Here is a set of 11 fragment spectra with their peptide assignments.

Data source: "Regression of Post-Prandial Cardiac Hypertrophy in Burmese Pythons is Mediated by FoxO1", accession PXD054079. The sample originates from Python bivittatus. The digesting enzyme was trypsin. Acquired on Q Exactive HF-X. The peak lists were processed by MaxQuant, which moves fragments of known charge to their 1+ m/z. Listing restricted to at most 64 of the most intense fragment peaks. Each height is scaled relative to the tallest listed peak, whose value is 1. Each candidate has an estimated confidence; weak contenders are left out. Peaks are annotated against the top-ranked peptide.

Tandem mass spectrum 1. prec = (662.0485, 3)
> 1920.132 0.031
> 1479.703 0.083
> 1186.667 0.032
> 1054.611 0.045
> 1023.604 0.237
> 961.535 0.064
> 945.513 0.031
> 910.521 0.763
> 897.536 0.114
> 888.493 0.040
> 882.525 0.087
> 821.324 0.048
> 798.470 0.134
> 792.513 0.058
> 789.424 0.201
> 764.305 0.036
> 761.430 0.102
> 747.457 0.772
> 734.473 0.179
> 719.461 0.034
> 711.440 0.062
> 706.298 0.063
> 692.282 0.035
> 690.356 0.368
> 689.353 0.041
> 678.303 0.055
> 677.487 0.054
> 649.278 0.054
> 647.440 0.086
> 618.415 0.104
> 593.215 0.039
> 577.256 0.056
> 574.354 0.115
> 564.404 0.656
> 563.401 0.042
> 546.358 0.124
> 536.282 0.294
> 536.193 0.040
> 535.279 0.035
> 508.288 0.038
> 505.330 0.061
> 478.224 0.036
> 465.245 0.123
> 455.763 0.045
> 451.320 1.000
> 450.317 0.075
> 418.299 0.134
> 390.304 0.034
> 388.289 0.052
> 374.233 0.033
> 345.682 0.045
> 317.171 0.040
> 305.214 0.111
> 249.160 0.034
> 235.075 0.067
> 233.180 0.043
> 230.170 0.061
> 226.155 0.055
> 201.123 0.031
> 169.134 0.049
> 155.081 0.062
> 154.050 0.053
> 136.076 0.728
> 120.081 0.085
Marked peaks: 451.320 y1, 564.404 y2, 711.440 y3, 798.470 y4, 961.535 y5, 418.299 b1, 505.330 b2, 618.415 b3, 747.457 b4, 910.521 b5, 1023.604 b6, 1186.667 b7, 647.440 y3-CH4SO, 734.473 y4-CH4SO, 897.536 y5-CH4SO, 390.304 a1, 719.461 a4, 882.525 a5, 201.123 internal SL, 235.075 internal SM[+15.9949], 136.076 immonium Y, 305.214 tag ion
Peptide call: [+304.2071]-ISLEYIYSM[+15.9949]LK[+304.2071]
Posterior probability: 0.99

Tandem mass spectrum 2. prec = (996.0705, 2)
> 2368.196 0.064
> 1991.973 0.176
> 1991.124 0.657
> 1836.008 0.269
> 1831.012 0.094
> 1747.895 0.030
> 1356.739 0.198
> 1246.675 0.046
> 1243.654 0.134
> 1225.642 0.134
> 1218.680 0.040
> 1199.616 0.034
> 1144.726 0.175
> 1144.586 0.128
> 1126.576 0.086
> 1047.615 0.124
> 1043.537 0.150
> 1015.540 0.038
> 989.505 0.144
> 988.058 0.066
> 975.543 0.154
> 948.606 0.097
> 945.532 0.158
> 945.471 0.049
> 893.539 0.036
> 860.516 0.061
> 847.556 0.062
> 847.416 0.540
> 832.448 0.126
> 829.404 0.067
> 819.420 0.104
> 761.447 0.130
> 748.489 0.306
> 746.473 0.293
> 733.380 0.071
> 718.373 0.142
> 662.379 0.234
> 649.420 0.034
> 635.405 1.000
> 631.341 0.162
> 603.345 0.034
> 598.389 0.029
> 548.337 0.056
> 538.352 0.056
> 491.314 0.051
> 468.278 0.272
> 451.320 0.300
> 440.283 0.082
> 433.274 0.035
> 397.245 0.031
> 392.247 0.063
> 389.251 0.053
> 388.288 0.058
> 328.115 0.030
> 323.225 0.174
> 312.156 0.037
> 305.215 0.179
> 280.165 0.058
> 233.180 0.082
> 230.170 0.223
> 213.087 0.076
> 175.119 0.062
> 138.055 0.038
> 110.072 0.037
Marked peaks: 451.320 y1, 538.352 y2, 635.405 y3, 748.489 y4, 847.556 y5, 948.606 y6, 1144.726 y8, 468.278 b1, 631.341 b2, 718.373 b3, 847.416 b4, 1043.537 b6, 1144.586 b7, 1243.654 b8, 1356.739 b9, 829.404 b4-H2O, 1126.576 b7-H2O, 1225.642 b8-H2O, 440.283 a1, 603.345 a2, 819.420 a4, 1015.540 a6, 1991.124 p, 397.245 internal PVTV, 305.215 tag ion
Peptide call: [+304.2071]-YYSEPVTVLPSK[+304.2071]
Posterior probability: 0.99

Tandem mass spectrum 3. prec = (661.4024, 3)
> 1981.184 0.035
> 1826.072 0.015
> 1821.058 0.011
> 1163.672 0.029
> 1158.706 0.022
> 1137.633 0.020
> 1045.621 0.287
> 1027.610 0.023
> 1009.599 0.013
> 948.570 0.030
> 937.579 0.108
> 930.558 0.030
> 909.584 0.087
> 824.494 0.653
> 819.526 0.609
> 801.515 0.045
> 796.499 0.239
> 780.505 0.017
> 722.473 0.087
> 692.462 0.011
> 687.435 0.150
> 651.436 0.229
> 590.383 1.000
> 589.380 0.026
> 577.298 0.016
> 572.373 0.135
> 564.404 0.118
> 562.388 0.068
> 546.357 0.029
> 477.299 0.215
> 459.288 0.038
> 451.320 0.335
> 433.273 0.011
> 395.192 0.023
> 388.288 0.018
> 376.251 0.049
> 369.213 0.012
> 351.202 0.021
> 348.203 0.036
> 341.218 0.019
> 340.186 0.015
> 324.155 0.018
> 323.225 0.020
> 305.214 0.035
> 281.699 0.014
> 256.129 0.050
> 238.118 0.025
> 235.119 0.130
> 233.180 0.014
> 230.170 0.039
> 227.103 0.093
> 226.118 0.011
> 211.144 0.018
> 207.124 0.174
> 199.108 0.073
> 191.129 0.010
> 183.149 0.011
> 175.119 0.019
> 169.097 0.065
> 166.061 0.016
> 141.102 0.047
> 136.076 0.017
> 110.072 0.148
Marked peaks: 451.320 y1, 564.404 y2, 651.436 y3, 722.473 y4, 819.526 y5, 948.570 y6, 1045.621 y7, 1158.706 y8, 376.251 b1, 477.299 b2, 590.383 b3, 687.435 b4, 824.494 b5, 937.579 b6, 1163.672 b8, 801.515 y5-H2O, 930.558 y6-H2O, 1027.610 y7-H2O, 459.288 b2-H2O, 572.373 b3-H2O, 562.388 a3, 796.499 a5, 909.584 a6, 141.102 internal PA-CO, 169.097 internal PA, 183.149 internal IP-CO, 199.108 internal PE-CO, 207.124 internal PH-CO, 211.144 internal IP, 227.103 internal PE, 235.119 internal PH, 238.118 internal PAS-H2O, 256.129 internal PAS, 324.155 internal PEP, 340.186 internal LPE, 348.203 internal IPH, 369.213 internal PASI, 395.192 internal PEPA, 110.072 immonium H, 305.214 tag ion
Peptide call: [+304.2071]-ATIPHLPEPASIK[+304.2071]
Posterior probability: 0.99

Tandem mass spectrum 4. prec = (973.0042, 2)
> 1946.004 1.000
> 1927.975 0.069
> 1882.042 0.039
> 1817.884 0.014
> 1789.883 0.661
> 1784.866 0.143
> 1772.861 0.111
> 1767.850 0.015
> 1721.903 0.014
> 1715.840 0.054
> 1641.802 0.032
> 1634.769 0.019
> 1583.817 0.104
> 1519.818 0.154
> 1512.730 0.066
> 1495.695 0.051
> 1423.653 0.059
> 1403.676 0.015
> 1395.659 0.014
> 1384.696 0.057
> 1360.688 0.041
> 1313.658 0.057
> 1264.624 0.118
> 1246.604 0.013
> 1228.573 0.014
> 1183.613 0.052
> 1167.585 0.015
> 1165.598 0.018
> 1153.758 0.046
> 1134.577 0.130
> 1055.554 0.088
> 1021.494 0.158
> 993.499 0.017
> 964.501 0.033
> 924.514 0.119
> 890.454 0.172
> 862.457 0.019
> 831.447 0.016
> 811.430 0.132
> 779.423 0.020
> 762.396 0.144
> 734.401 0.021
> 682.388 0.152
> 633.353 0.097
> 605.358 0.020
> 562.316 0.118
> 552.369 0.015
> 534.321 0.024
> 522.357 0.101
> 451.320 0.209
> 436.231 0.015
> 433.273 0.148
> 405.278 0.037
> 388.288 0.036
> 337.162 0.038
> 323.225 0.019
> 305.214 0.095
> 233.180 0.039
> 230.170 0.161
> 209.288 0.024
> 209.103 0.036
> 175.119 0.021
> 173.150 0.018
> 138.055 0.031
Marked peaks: 451.320 y1, 522.357 y2, 682.388 y3, 811.430 y4, 924.514 y5, 1055.554 y6, 1183.613 y7, 1512.730 y10, 433.273 b1, 562.316 b2, 633.353 b3, 762.396 b4, 890.454 b5, 1021.494 b6, 1134.577 b7, 1423.653 b9, 1165.598 y7-H2O, 1246.604 b8-NH3, 405.278 a1, 534.321 a2, 605.358 a3, 734.401 a4, 862.457 a5, 993.499 a6, 1395.659 a9, 305.214 tag ion
Peptide call: [+304.2071]-QEAEQMLEC[+57.0215]AK[+304.2071]
Posterior probability: 0.99

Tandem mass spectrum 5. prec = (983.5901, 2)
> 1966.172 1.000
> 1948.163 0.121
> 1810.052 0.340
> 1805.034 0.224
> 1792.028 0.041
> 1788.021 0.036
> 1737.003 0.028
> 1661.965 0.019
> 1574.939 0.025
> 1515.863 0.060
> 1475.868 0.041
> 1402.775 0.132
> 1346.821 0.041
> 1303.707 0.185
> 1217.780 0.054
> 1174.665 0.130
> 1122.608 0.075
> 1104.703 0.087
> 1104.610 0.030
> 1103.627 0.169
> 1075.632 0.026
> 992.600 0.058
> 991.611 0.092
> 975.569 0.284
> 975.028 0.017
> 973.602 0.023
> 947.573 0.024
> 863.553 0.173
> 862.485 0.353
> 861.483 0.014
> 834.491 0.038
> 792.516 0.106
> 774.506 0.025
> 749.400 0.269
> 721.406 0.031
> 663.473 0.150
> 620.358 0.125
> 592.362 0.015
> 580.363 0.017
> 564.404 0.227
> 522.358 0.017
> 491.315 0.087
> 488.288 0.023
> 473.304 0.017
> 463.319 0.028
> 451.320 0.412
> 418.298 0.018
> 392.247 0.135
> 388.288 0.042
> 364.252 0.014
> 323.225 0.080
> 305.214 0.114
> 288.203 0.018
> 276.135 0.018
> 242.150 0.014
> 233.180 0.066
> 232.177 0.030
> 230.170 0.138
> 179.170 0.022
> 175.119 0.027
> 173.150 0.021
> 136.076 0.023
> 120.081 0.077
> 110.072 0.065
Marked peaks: 451.320 y1, 564.404 y2, 663.473 y3, 792.516 y4, 863.553 y5, 991.611 y6, 1104.703 y7, 1217.780 y8, 1346.821 y9, 1475.868 y10, 1574.939 y11, 392.247 b1, 491.315 b2, 620.358 b3, 749.400 b4, 862.485 b5, 975.569 b6, 1103.627 b7, 1174.665 b8, 1303.707 b9, 1402.775 b10, 1515.863 b11, 774.506 y4-H2O, 973.602 y6-H2O, 473.304 b2-H2O, 364.252 a1, 463.319 a2, 592.362 a3, 721.406 a4, 834.491 a5, 947.573 a6, 1075.632 a7, 1966.172 p, 242.150 internal LQ, 305.214 tag ion
Peptide call: [+304.2071]-SVEELLQAEVLK[+304.2071]
Posterior probability: 0.99

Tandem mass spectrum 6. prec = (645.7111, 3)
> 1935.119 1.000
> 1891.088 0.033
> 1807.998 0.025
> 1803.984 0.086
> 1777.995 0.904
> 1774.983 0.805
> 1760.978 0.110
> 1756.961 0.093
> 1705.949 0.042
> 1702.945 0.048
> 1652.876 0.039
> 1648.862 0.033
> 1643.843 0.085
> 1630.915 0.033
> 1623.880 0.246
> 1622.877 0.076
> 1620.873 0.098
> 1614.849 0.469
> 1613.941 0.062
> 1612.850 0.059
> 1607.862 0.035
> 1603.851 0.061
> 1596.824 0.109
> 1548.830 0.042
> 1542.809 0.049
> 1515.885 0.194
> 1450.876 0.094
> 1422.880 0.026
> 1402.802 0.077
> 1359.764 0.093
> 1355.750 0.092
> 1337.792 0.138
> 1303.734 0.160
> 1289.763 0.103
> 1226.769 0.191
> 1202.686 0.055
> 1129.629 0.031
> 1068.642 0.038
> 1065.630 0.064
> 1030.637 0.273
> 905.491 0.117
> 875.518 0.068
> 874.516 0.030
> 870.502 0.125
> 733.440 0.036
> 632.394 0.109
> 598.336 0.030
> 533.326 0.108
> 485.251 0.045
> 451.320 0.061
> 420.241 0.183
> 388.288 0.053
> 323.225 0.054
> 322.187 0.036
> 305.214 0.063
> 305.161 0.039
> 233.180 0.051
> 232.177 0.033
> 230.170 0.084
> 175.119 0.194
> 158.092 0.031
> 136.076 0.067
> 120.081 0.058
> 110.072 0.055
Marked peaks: 175.119 y1, 322.187 y2, 485.251 y3, 598.336 y4, 1030.637 y5, 1202.686 y7, 1303.734 y8, 1402.802 y9, 1515.885 y10, 420.241 b1, 533.326 b2, 632.394 b3, 733.440 b4, 905.491 b6, 1337.792 b7, 1450.876 b8, 1613.941 b9, 158.092 y1-NH3, 305.161 y2-NH3, 1422.880 a8, 1935.119 p, 120.081 immonium F, 136.076 immonium Y, 305.214 tag ion
Peptide call: [+304.2071]-DLVTGDK[+304.2071]LYFR
Posterior probability: 0.99

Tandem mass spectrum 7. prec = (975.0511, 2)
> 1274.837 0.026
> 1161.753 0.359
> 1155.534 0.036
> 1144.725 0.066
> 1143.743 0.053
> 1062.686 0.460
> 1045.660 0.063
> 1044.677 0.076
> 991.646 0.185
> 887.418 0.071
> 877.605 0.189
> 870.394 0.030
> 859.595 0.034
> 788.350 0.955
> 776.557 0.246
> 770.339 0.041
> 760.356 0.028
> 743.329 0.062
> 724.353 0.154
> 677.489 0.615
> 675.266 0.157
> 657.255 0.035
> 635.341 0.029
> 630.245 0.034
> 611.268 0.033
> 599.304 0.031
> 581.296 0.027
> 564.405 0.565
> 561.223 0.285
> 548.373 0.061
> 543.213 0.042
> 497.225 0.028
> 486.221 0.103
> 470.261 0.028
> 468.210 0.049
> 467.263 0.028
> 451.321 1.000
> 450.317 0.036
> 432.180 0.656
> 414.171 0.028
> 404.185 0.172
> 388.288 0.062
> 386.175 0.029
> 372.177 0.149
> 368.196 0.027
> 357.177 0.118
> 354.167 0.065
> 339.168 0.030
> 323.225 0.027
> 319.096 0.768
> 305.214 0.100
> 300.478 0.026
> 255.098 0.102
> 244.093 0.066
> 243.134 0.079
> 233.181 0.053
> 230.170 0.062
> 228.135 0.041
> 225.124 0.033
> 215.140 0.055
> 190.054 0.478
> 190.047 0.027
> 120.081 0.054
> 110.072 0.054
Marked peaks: 451.321 y1, 564.405 y2, 677.489 y3, 776.557 y4, 877.605 y5, 991.646 y6, 1062.686 y7, 1161.753 y8, 1274.837 y9, 190.054 b1, 319.096 b2, 432.180 b3, 561.223 b4, 675.266 b5, 788.350 b6, 887.418 b7, 859.595 y5-H2O, 1044.677 y7-H2O, 1045.660 y7-NH3, 1143.743 y8-H2O, 1144.725 y8-NH3, 255.098 b2-CH4SO, 414.171 b3-H2O, 497.225 b4-CH4SO, 543.213 b4-H2O, 611.268 b5-CH4SO, 657.255 b5-H2O, 724.353 b6-CH4SO, 770.339 b6-H2O, 870.394 b7-NH3, 1155.534 b10-H2O, 404.185 a3, 760.356 a6, 215.140 internal EL-CO, 225.124 internal EL-H2O, 228.135 internal NI, 243.134 internal EL, 244.093 internal EN, 339.168 internal LEN-H2O, 354.167 internal ELE-H2O, 357.177 internal LEN, 372.177 internal ELE, 470.261 internal LENI, 486.221 internal ELEN, 305.214 tag ion
Peptide call: [+42.0106]-M[+15.9949]ELENIVANTVLLK[+304.2071]
Posterior probability: 0.99

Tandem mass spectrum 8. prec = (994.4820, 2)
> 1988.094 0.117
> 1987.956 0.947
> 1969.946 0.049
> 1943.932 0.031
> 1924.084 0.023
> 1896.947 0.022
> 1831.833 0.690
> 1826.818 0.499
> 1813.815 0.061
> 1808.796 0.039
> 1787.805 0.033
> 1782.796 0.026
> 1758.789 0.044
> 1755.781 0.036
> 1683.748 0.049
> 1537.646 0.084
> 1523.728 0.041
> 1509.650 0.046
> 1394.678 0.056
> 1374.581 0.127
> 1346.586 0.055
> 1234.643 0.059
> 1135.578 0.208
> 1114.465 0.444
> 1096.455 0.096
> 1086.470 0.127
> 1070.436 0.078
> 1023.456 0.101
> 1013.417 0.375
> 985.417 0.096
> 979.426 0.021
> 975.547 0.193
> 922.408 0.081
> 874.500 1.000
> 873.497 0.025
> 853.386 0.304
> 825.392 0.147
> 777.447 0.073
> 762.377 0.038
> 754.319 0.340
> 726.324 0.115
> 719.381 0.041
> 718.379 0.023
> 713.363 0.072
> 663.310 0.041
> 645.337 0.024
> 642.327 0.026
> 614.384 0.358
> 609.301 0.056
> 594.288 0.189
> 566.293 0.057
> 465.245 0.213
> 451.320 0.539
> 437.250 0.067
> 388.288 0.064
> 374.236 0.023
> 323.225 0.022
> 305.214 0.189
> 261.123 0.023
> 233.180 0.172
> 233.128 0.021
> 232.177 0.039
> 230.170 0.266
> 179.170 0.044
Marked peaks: 451.320 y1, 614.384 y2, 777.447 y3, 874.500 y4, 975.547 y5, 1135.578 y6, 1234.643 y7, 1394.678 y8, 1523.728 y9, 465.245 b1, 594.288 b2, 754.319 b3, 853.386 b4, 1013.417 b5, 1114.465 b6, 1374.581 b8, 1537.646 b9, 1096.455 b6-H2O, 437.250 a1, 566.293 a2, 726.324 a3, 825.392 a4, 985.417 a5, 1086.470 a6, 1346.586 a8, 1509.650 a9, 1987.956 p, 233.128 internal PY-CO, 261.123 internal PY, 305.214 tag ion
Peptide call: [+304.2071]-C[+57.0215]EC[+57.0215]VC[+57.0215]TPYYK[+304.2071]
Posterior probability: 0.99

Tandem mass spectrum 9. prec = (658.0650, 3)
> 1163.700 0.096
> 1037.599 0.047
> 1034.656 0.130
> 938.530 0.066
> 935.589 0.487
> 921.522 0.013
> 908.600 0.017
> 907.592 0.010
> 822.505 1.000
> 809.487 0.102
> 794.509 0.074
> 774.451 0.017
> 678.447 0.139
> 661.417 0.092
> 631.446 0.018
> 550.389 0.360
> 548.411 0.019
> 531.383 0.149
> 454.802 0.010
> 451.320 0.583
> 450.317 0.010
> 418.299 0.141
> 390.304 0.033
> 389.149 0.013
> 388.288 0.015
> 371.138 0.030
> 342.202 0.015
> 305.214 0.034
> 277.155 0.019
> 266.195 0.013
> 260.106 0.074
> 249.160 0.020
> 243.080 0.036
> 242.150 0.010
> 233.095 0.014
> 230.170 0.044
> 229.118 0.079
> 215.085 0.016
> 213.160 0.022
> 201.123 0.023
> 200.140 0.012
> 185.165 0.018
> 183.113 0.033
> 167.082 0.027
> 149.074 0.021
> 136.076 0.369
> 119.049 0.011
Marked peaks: 451.320 y1, 550.389 y2, 678.447 y3, 809.487 y4, 938.530 y5, 1037.599 y6, 418.299 b1, 531.383 b2, 822.505 b4, 935.589 b5, 1034.656 b6, 1163.700 b7, 661.417 y3-NH3, 390.304 a1, 631.446 a3, 794.509 a4, 907.592 a5, 185.165 internal IV-CO, 201.123 internal VE-CO, 213.160 internal IV, 229.118 internal VE, 242.150 internal LQ, 249.160 internal YI-CO, 260.106 internal MQ, 277.155 internal YI, 342.202 internal IVE, 371.138 internal EMQ-H2O, 389.149 internal EMQ, 136.076 immonium Y, 305.214 tag ion
Peptide call: [+304.2071]-ILQYIVEMQVK[+304.2071]
Posterior probability: 0.99

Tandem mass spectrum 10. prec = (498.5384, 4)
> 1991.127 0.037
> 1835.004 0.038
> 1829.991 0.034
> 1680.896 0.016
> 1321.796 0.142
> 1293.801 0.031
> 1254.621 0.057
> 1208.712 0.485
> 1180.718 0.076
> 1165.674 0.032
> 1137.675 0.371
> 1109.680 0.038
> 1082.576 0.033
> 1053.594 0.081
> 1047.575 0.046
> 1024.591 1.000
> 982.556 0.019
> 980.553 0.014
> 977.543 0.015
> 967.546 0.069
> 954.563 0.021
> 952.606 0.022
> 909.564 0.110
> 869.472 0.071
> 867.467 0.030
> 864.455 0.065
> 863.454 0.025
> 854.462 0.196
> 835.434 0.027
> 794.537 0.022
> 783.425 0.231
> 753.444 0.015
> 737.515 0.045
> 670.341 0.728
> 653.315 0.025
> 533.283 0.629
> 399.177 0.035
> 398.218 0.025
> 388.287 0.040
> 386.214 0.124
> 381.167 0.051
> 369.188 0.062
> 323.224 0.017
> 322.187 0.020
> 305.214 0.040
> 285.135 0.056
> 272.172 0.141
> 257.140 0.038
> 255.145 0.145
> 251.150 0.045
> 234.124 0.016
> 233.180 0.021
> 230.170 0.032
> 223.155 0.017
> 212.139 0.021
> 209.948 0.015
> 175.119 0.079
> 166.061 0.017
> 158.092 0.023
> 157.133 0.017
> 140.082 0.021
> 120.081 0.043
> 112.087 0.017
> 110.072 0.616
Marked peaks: 175.119 y1, 272.172 y2, 386.214 y3, 533.283 y4, 670.341 y5, 783.425 y6, 854.462 y7, 967.546 y8, 1082.576 y9, 1254.621 y11, 737.515 b1, 794.537 b2, 909.564 b3, 1024.591 b4, 1137.675 b5, 1208.712 b6, 1321.796 b7, 158.092 y1-NH3, 255.145 y2-NH3, 369.188 y3-NH3, 653.315 y5-NH3, 1109.680 a5, 1180.718 a6, 1293.801 a7, 1991.127 p, 223.155 internal LH-CO, 251.150 internal LH, 257.140 internal HF-CO, 285.135 internal HF, 322.187 internal ALH, 398.218 internal LHF, 399.177 internal HFN, 110.072 immonium H, 112.087 immonium R-NH3, 120.081 immonium F, 305.214 tag ion
Peptide call: [+304.2071]-K[+304.2071]GDDIALHFNPR
Posterior probability: 0.99

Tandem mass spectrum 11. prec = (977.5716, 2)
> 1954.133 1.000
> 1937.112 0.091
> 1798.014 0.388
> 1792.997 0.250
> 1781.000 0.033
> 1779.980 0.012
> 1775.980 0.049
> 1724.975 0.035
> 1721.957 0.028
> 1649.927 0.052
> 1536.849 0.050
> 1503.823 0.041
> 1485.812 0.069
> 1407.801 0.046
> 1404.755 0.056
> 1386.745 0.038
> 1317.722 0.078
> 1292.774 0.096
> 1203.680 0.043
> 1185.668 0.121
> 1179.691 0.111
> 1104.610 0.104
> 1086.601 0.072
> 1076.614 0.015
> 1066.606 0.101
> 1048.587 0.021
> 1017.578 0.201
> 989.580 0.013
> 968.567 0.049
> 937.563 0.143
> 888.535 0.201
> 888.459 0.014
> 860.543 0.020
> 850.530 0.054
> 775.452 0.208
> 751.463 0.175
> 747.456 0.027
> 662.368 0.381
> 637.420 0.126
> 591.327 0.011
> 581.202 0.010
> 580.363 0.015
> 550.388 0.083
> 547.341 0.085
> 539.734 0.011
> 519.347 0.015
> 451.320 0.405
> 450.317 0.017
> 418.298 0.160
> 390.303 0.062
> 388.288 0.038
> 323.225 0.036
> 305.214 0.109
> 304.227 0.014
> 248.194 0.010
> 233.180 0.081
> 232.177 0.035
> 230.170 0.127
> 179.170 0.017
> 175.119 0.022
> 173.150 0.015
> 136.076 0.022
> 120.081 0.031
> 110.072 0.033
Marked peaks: 451.320 y1, 550.388 y2, 637.420 y3, 751.463 y4, 850.530 y5, 937.563 y6, 1066.606 y7, 1179.691 y8, 1292.774 y9, 1407.801 y10, 1536.849 y11, 418.298 b1, 547.341 b2, 662.368 b3, 775.452 b4, 888.535 b5, 1017.578 b6, 1104.610 b7, 1203.680 b8, 1317.722 b9, 1404.755 b10, 1503.823 b11, 1048.587 y7-H2O, 1086.601 b7-H2O, 1185.668 b8-H2O, 1386.745 b10-H2O, 1485.812 b11-H2O, 390.303 a1, 519.347 a2, 747.456 a4, 860.543 a5, 989.580 a6, 1076.614 a7, 968.567 p-H2O^2+, 1954.133 p, 305.214 tag ion
Peptide call: [+304.2071]-LEDILESVNSVK[+304.2071]
Posterior probability: 0.99